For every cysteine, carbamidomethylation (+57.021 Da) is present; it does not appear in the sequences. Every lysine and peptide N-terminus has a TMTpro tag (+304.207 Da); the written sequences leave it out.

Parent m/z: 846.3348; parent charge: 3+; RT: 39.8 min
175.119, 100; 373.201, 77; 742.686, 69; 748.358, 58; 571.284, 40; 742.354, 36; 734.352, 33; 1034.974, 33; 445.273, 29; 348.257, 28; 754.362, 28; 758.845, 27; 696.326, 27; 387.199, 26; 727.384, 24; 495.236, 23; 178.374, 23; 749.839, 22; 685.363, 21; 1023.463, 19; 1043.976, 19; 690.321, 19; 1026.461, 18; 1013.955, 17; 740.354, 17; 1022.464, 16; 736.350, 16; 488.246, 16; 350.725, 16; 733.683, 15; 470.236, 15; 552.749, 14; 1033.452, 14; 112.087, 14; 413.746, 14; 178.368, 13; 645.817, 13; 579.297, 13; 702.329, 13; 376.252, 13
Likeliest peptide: AS[+79.9663]VRGS[+79.9663]S[+79.9663]EDDEDTRTPDR
Chance of being right: 95%
Modifications: phosphorylation on S2, phosphorylation on S6 and phosphorylation on S7
Elemental formula: C84[13C]7H153N28[15N]2O48P3
Monoisotopic mass: 2535.9842 Da
Backbone bonds with an ion: 7 of 17
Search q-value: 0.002
Observed mass: 2535.983 Da
Interpreted peaks:
175.119 → y_1
373.201 → y_6 2+
445.273 → b_2-H3PO4
348.257 → a_1
387.199 → y_3
727.384 → y_6-H2O
495.236 → y_8 2+
488.246 → y_4
350.725 → b_4-H3PO4 2+
470.236 → y_4-H2O
552.749 → y_9 2+
112.087 → Imm-R-NH3
376.252 → b_1

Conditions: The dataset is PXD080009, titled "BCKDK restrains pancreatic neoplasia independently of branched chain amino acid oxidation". The sample was obtained from Mus musculus. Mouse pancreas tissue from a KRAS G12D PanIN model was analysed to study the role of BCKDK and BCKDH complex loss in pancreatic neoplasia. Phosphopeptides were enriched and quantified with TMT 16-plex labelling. The sample: material: pancreas tissue; extract: phosphopeptide enrichment (Fe-NTA). Proteolytic enzyme: trypsin. Precursors were fragmented using HCD; instrument: Orbitrap Fusion Lumos.